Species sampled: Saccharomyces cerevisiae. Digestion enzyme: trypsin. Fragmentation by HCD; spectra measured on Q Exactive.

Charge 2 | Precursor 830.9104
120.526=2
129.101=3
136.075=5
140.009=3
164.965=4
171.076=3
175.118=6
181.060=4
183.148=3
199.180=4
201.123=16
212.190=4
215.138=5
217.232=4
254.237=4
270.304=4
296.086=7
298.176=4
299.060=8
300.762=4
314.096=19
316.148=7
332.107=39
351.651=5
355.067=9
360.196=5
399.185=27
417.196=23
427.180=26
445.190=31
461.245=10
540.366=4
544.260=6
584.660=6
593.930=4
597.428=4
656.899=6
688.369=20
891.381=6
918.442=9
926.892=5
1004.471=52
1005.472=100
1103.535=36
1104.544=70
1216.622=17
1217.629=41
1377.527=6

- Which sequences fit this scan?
  ESDIIVSNDNLTANR
Certainty: 99%

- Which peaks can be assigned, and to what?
  y1 (175.118), b3-H2O (314.096), internal SDI (316.148), b3 (332.107), y3 (360.196), a4 (417.196), b4-H2O (427.180), b4 (445.190), y4 (461.245), y6 (688.369), y9 (1004.471), y10 (1103.535), y11 (1216.622)

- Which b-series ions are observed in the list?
  b3 and b4.

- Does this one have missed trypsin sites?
  Zero missed sites.